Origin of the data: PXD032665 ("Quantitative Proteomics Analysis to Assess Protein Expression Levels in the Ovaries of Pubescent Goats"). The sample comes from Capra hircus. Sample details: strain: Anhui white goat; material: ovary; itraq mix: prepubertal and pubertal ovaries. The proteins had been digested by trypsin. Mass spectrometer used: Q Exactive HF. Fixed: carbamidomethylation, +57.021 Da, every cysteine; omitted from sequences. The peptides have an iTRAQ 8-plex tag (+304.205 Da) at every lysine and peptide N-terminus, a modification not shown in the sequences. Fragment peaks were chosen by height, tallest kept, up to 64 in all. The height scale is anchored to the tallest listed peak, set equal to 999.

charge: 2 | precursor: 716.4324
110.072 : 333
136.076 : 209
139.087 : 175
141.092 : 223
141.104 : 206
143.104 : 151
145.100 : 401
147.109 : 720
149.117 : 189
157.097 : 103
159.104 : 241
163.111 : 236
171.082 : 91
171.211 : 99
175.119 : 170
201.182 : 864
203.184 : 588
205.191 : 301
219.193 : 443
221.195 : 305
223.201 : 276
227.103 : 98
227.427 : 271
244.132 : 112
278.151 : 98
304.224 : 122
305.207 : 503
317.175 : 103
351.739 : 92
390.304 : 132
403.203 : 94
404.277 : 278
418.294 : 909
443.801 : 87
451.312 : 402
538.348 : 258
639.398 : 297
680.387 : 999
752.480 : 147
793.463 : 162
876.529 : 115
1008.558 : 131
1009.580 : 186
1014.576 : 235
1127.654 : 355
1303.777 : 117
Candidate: IFDITSK
P(correct): 0.98
Mods: only the fixed ones | Chemical formula: C52[13C]14H110N14[15N]2O18 | Mass error: -6.4 ppm | Explained intensity: 28% | Bond coverage: 5 of 6 | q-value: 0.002 | Protein match: Vacuolar protein sorting-associated protein 41 homolog (VPS41, A0A452DST1) | Position in protein: 194-200 | Species: Capra hircus
Identified fragments:
  390.30 a1
  418.29 b1
  451.31 y1
  538.35 y2
  639.40 y3
  680.39 b3
  752.48 y4
  793.46 b4
  1014.58 y6